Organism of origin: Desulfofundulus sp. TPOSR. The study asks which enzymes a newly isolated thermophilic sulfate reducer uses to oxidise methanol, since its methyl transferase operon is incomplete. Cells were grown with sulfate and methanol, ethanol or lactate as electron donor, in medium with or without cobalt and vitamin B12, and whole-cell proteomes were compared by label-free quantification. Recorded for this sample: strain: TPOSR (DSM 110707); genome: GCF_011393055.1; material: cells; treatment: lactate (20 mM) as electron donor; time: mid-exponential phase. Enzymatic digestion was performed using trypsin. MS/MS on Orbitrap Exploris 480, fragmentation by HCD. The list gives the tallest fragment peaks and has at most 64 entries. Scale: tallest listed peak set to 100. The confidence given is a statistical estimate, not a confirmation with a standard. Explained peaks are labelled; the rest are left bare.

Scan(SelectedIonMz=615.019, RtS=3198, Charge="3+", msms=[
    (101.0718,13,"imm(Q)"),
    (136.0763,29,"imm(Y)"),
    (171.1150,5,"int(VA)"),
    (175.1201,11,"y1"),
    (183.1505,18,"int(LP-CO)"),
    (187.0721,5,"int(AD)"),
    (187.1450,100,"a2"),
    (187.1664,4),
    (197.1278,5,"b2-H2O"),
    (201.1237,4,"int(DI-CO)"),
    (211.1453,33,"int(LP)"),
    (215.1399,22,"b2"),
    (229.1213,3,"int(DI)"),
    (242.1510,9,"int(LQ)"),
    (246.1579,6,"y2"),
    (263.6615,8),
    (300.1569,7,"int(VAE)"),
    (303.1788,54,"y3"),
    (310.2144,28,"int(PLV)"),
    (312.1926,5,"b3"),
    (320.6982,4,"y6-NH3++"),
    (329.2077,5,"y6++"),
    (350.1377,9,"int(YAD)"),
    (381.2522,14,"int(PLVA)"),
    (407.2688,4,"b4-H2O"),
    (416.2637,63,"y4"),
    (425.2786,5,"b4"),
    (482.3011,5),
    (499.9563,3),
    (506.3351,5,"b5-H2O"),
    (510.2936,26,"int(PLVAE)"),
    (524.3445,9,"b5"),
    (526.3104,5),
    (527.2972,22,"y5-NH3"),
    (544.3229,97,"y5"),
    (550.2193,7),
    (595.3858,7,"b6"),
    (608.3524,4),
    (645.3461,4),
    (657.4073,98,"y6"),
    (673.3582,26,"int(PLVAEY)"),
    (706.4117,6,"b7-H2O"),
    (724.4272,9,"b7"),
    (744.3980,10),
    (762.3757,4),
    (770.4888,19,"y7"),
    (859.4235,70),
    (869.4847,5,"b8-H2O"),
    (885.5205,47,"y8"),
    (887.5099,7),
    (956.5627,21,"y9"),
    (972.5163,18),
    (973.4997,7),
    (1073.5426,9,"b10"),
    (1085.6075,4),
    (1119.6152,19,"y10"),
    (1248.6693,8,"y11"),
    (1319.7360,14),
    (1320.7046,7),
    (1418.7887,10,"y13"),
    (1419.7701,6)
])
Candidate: TLPLVAEYADILQIGAR
Estimated confidence: almost certain, 99%
Alternative assignments: none
Modifications: none | Matched intensity: 83% | Cleavages seen: 15 of 16